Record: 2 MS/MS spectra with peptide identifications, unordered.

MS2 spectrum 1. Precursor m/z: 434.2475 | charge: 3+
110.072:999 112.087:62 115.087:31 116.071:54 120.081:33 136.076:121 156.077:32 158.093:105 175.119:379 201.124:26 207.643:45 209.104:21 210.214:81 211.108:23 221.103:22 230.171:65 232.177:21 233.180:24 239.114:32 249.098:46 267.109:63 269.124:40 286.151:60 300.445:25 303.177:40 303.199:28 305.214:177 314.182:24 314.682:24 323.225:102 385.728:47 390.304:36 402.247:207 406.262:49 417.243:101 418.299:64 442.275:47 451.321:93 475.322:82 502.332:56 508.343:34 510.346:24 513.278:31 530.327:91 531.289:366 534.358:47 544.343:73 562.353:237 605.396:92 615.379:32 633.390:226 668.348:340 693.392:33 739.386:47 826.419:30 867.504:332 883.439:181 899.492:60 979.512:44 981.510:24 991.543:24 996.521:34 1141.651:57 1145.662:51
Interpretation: (+304.21)-LGSAHEVQR
Assignment confidence: secure, 99%
Marked peaks: 110.07 imm H, 175.12 y1, 531.29 y4, 668.35 y5, 562.35 b3, 633.39 b4, 402.25 y3, 883.44 y8, 305.21 intact tag, 158.09 y1-17, 605.40 a4, 475.32 b2, 544.34 b3-18, 418.30 b1, 267.11 int HE, 112.09 imm R-17, 899.49 b6, 286.15 y2-17, 534.36 a3, 739.39 y6, 385.73 b5^2, 249.10 int HE-18, 303.18 y2, 390.30 a1, 615.38 b4-18, 239.11 int HE-28, 513.28 y4-18, 826.42 y7, 209.10 int AH

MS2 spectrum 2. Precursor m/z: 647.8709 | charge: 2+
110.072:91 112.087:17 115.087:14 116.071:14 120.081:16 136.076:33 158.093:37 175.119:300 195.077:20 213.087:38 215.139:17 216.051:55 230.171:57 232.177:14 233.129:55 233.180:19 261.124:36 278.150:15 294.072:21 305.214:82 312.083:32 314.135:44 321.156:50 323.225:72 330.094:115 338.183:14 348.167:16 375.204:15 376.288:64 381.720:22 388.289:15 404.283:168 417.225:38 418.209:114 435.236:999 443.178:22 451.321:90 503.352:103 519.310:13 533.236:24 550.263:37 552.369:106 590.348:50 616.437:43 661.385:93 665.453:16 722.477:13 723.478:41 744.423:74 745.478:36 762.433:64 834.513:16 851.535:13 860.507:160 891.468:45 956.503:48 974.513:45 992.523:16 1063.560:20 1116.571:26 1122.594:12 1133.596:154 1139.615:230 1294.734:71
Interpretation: (+304.21)-VVIQ(+0.98)DPYR
Assignment confidence: secure, 99%
Marked peaks: 435.24 y3, 175.12 y1, 404.28 b1, 860.51 b5, 418.21 y3-17, 503.35 b2, 305.21 intact tag, 1294.73 parent, 376.29 a1, 233.13 int PY-28, 321.16 y2-17, 616.44 b3, 417.23 y3-18, 213.09 int DP, 158.09 y1-17, 550.26 y4, 261.12 int PY, 745.48 b4, 136.08 imm Y, 533.24 y4-17, 112.09 imm R-17, 338.18 y2

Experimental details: Material from Homo sapiens was analysed. Protease used: trypsin. The spectra were recorded on Q Exactive HF-X. The peak lists were processed by MaxQuant, which moves fragments of known charge to their 1+ m/z.